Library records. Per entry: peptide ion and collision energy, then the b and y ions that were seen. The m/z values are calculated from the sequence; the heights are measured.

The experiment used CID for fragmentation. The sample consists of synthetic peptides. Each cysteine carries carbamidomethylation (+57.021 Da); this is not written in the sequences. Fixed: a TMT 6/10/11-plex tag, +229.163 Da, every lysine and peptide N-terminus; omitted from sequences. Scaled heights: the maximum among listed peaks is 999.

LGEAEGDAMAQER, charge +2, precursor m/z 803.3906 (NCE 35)
343.254 ... 110 [b1]
400.276 ... 50 [b2]
432.220 ... 10 [y3]
503.257 ... 30 [y4]
529.318 ... 260 [b3]
600.355 ... 120 [b4]
634.298 ... 40 [y5]
705.335 ... 999 [y6]
729.398 ... 230 [b5]
786.419 ... 40 [b6]
820.362 ... 30 [y7]
877.383 ... 210 [y8]
901.446 ... 929 [b7]
972.484 ... 120 [b8]
1006.426 ... 70 [y9]
1077.463 ... 260 [y10]
1103.524 ... 120 [b9]
1174.561 ... 80 [b10]
1206.505 ... 30 [y11]
1263.527 ... 210 [y12]
1302.620 ... 40 [b11]
1431.662 ... 110 [b12]

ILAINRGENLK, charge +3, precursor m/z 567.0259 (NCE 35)
343.254 ... 178 [b1]
376.276 ... 428 [y1]
456.338 ... 535 [b2]
473.288 ... 36 [y6++]
484.316 ... 18 [b7++]
489.360 ... 161 [y2]
527.375 ... 250 [b3]
530.309 ... 71 [y7++]
548.837 ... 250 [b8++]
586.851 ... 143 [y8++]
603.403 ... 285 [y3]
605.859 ... 107 [b9++]
622.370 ... 268 [y9++]
640.460 ... 214 [b4]
662.401 ... 196 [b10++]
678.912 ... 999 [y10++]
732.445 ... 54 [y4]
754.502 ... 143 [b5]
789.467 ... 285 [y5]

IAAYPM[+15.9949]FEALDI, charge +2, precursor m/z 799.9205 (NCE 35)
247.129 ... 36 [y2]
343.254 ... 236 [b1]
360.213 ... 55 [y3]
414.291 ... 127 [b2]
431.250 ... 36 [y4]
485.328 ... 327 [b3]
560.293 ... 55 [y5]
648.392 ... 999 [b4]
707.361 ... 145 [y6]
745.445 ... 236 [b5]
854.396 ... 18 [y7]
892.480 ... 200 [b6]
951.449 ... 291 [y8]
1039.548 ... 91 [b7]
1114.513 ... 36 [y9]
1168.591 ... 73 [b8]
1239.628 ... 55 [b9]
1256.587 ... 18 [y11]

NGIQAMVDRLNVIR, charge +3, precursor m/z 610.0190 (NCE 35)
175.119 ... 80 [y1]
288.203 ... 30 [y2]
344.213 ... 60 [b1]
385.753 ... 919 [y6++]
387.271 ... 90 [y3]
401.235 ... 120 [b2]
443.267 ... 20 [y7++]
492.801 ... 50 [y8++]
501.314 ... 130 [y4]
514.319 ... 250 [b3]
558.321 ... 30 [y9++]
593.840 ... 110 [y10++]
614.398 ... 100 [y5]
642.377 ... 210 [b4]
657.869 ... 40 [y11++]
664.371 ... 60 [b10++]
713.414 ... 390 [b5]
714.411 ... 150 [y12++]
721.393 ... 789 [b11++]
742.922 ... 130 [y13++]
770.500 ... 709 [y6]
827.469 ... 999 [b13++]
844.455 ... 170 [b6]
943.523 ... 50 [b7]
1058.550 ... 310 [b8]

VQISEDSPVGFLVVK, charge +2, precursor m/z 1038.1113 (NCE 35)
329.239 ... 70 [b1]
376.276 ... 200 [y1]
457.297 ... 190 [b2]
475.344 ... 190 [y2]
570.381 ... 170 [b3]
574.413 ... 130 [y3]
657.413 ... 100 [b4]
687.497 ... 120 [y4]
786.456 ... 150 [b5]
834.565 ... 50 [y5]
873.996 ... 10 [y14++]
891.586 ... 250 [y6]
901.483 ... 999 [b6]
988.515 ... 300 [b7]
990.655 ... 40 [y7]
1085.568 ... 20 [b8]
1087.708 ... 310 [y8]
1174.740 ... 869 [y9]
1184.636 ... 160 [b9]
1241.657 ... 80 [b10]
1289.767 ... 160 [y10]
1388.726 ... 140 [b11]
1418.809 ... 80 [y11]
1501.810 ... 150 [b12]
1505.841 ... 250 [y12]
1600.878 ... 190 [b13]
1618.925 ... 80 [y13]
1699.947 ... 190 [b14]
1746.984 ... 80 [y14]

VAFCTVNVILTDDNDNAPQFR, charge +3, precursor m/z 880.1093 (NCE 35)
322.187 ... 10 [y2]
450.246 ... 10 [y3]
547.344 ... 519 [b3]
618.336 ... 80 [y5]
703.321 ... 20 [y12++]
732.379 ... 30 [y6]
759.863 ... 20 [y13++]
808.422 ... 10 [b5]
847.406 ... 20 [y7]
907.491 ... 40 [b6]
961.449 ... 10 [y8]
1021.534 ... 30 [b7]
1046.492 ... 999 [y18++]
1076.476 ... 40 [y9]
1120.602 ... 60 [b8]
1191.503 ... 50 [y10]
1233.686 ... 90 [b9]
1292.550 ... 40 [y11]
1346.770 ... 40 [b10]
1405.634 ... 20 [y12]
1447.818 ... 10 [b11]

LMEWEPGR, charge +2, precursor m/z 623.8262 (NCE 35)
175.119 ... 10 [y1]
329.193 ... 709 [y3]
343.254 ... 100 [b1]
458.236 ... 20 [y4]
474.295 ... 80 [b2]
603.337 ... 340 [b3]
644.315 ... 300 [y5]
773.358 ... 60 [y6]
789.417 ... 120 [b4]
904.398 ... 170 [y7]
918.459 ... 999 [b5]
1072.533 ... 60 [b7]

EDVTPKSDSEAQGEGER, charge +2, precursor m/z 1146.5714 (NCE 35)
359.213 ... 20 [b1]
361.183 ... 30 [y3]
474.240 ... 230 [b2]
539.226 ... 10 [y10++]
547.247 ... 40 [y5]
573.308 ... 80 [b3]
674.356 ... 110 [b4]
675.306 ... 30 [y6]
709.382 ... 20 [b9++]
746.343 ... 230 [y7]
761.371 ... 10 [y12++]
773.904 ... 70 [b10++]
809.897 ... 210 [y13++]
860.421 ... 100 [y14++]
873.452 ... 30 [b12++]
875.385 ... 30 [y8]
901.962 ... 40 [b13++]
909.955 ... 549 [y15++]
962.417 ... 999 [y9]
966.484 ... 20 [b14++]
967.469 ... 120 [y16++]
994.994 ... 20 [b15++]
1059.516 ... 170 [b16++]
1077.444 ... 60 [y10]
1128.667 ... 829 [b6]
1164.476 ... 80 [y11]
1215.698 ... 10 [b7]
1330.725 ... 789 [b8]
1417.757 ... 20 [b9]
1521.734 ... 30 [y12]
1546.800 ... 130 [b10]
1617.837 ... 50 [b11]
1618.787 ... 370 [y13]
1719.835 ... 160 [y14]
1745.896 ... 70 [b12]
1802.917 ... 10 [b13]
1818.903 ... 180 [y15]
1931.960 ... 120 [b14]
1933.930 ... 40 [y16]

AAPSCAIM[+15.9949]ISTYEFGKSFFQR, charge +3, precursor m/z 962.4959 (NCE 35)
372.244 ... 500 [b2]
623.351 ... 500 [y8++]
716.360 ... 250 [b5]
787.397 ... 500 [b6]
863.444 ... 500 [y12++]
900.481 ... 500 [b7]
919.986 ... 500 [y13++]
1098.626 ... 250 [y7]
1101.571 ... 250 [b16++]
1257.622 ... 999 [y19++]
1293.140 ... 500 [y20++]
1356.184 ... 250 [b20++]

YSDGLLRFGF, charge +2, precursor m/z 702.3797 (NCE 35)
370.176 ... 20 [y3]
393.234 ... 70 [b1]
480.266 ... 40 [b2]
517.795 ... 240 [b7++]
526.277 ... 30 [y4]
591.329 ... 40 [b8++]
595.292 ... 999 [b3]
619.840 ... 160 [b9++]
639.361 ... 30 [y5]
652.314 ... 40 [b4]
752.445 ... 10 [y6]
765.398 ... 160 [b5]
809.467 ... 959 [y7]
878.482 ... 100 [b6]
924.494 ... 30 [y8]
1011.526 ... 110 [y9]

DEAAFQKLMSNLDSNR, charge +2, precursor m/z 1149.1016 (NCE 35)
345.197 ... 45 [b1]
376.194 ... 227 [y3]
474.240 ... 91 [b2]
545.277 ... 182 [b3]
616.314 ... 136 [b4]
718.348 ... 45 [y6]
763.382 ... 91 [b5]
805.380 ... 136 [y7]
841.448 ... 136 [y12++]
847.453 ... 45 [b11++]
876.967 ... 45 [y13++]
891.441 ... 91 [b6]
903.995 ... 45 [b12++]
912.485 ... 227 [y14++]
936.420 ... 182 [y8]
961.508 ... 182 [b13++]
977.007 ... 999 [y15++]
1049.504 ... 182 [y9]
1062.046 ... 136 [b15++]
1248.699 ... 136 [b7]
1361.783 ... 136 [b8]
1406.762 ... 91 [y10]
1492.823 ... 136 [b9]
1534.821 ... 45 [y11]
1681.889 ... 91 [y12]
1693.898 ... 45 [b11]
1752.926 ... 45 [y13]
1922.009 ... 318 [b13]

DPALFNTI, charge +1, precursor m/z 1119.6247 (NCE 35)
345.197 ... 260 [b1]
442.250 ... 60 [b2]
494.261 ... 10 [y4]
513.287 ... 380 [b3]
607.345 ... 10 [y5]
626.371 ... 999 [b4]
773.440 ... 869 [b5]
775.435 ... 739 [y7]
887.482 ... 929 [b6]
988.530 ... 749 [b7]

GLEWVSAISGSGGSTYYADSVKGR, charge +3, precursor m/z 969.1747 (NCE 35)
344.737 ... 48 [y4++]
388.253 ... 999 [y5++]
400.276 ... 143 [b2]
445.766 ... 95 [y6++]
481.285 ... 48 [y7++]
529.318 ... 714 [b3]
562.817 ... 95 [y8++]
589.398 ... 190 [y3]
644.348 ... 190 [y9++]
688.467 ... 238 [y4]
694.872 ... 190 [y10++]
715.398 ... 904 [b4]
738.388 ... 143 [y11++]
766.899 ... 238 [y12++]
775.499 ... 714 [y5]
795.410 ... 285 [y13++]
814.466 ... 809 [b5]
838.926 ... 333 [y14++]
867.436 ... 571 [y15++]
890.526 ... 428 [y6]
901.498 ... 761 [b6]
910.952 ... 571 [y16++]
961.563 ... 143 [y7]
972.535 ... 285 [b7]
1003.013 ... 238 [y18++]
1046.529 ... 856 [y19++]
1085.619 ... 856 [b8]
1096.063 ... 238 [y20++]
1124.626 ... 523 [y8]
1172.651 ... 380 [b9]
1189.103 ... 285 [y21++]
1229.673 ... 95 [b10]
1253.624 ... 333 [y22++]
1287.689 ... 238 [y9]
1310.166 ... 95 [y23++]
1316.705 ... 95 [b11]
1337.692 ... 238 [b22++]
1366.203 ... 285 [b23++]
1373.726 ... 190 [b12]
1388.737 ... 238 [y10]
1430.748 ... 95 [b13]
1475.769 ... 143 [y11]
1517.780 ... 48 [b14]
1532.791 ... 190 [y12]
1589.812 ... 95 [y13]
1733.866 ... 95 [y15]
1781.891 ... 285 [b16]
1820.898 ... 95 [y16]

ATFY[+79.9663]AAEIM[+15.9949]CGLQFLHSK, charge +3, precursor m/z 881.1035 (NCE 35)
300.687 ... 10 [y3++]
301.207 ... 30 [b1]
376.276 ... 110 [y1]
402.255 ... 10 [b2]
430.763 ... 10 [y5++]
463.308 ... 150 [y2]
494.793 ... 10 [y6++]
549.323 ... 20 [b3]
551.335 ... 10 [y7++]
579.845 ... 40 [y8++]
600.367 ... 200 [y3]
659.861 ... 40 [y9++]
713.451 ... 110 [y4]
733.378 ... 80 [y10++]
789.920 ... 60 [y11++]
792.353 ... 40 [b4]
854.442 ... 999 [y12++]
860.519 ... 480 [y5]
863.390 ... 200 [b5]
925.479 ... 20 [y14++]
934.427 ... 50 [b6]
988.578 ... 50 [y6]
1046.994 ... 40 [y15++]
1063.470 ... 120 [b7]
1090.001 ... 50 [b16++]
1101.662 ... 30 [y7]
1120.528 ... 20 [y16++]
1133.517 ... 50 [b17++]
1158.683 ... 90 [y8]
1171.052 ... 40 [y17++]
1176.554 ... 100 [b8]
1318.714 ... 30 [y9]
1323.589 ... 30 [b9]
1465.749 ... 10 [y10]